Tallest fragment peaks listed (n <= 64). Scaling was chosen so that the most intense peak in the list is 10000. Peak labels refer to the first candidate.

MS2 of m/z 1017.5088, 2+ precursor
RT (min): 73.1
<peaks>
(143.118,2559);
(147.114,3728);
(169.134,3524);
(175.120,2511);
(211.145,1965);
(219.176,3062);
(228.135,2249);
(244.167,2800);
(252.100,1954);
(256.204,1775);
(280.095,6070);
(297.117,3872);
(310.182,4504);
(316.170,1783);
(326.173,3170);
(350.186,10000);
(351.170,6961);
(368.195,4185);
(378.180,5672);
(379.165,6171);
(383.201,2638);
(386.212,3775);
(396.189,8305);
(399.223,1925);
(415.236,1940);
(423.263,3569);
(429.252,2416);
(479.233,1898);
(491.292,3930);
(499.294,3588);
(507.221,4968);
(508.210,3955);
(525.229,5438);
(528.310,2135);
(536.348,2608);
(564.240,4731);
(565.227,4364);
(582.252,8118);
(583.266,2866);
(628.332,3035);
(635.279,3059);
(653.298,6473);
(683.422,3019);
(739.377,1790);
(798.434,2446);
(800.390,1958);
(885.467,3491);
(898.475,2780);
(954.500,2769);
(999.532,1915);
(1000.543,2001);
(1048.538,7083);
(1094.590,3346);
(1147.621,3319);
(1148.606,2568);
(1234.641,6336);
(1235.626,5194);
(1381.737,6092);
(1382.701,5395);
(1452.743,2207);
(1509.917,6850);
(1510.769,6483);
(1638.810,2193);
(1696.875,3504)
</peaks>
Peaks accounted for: y1 +K (147.114), y2 +Y (310.182), y3 +L (423.263), y4 +L (536.348), y5 +F (683.422), y6 +D (798.434), y7 +S (885.467), y8 +Y (1048.538), y9 +V (1147.621), y10 +S (1234.641), y12 +AF (1452.743), y14 +EG (1638.810), b3 +(fo)-NGP (297.117), b4 +V (396.189), b5 +E (525.229), b6 +G (582.252), b7 +A (653.298), b3-NH3 (280.095), b4-H2O (378.180), b4-NH3 (379.165), b5-H2O (507.221), b5-NH3 (508.210), b6-H2O (564.240), b6-NH3 (565.227), b7-H2O (635.279), a4 (368.195), PVE internal (326.173)
Potential peptides:
  (fo)-NGPVEGAFSVYSDFLLYK [70%]
Precursor neutral mass: 2033.003 Da

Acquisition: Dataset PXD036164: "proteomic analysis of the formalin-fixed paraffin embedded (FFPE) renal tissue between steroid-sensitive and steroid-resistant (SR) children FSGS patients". The sample was taken from Homo sapiens. The sample: material: kidney biopsy, formalin-fixed paraffin-embedded; clinical group: focal segmental glomerulosclerosis (children). Digest: trypsin. Fragmentation was carried out by HCD, with Q Exactive HF as the instrument.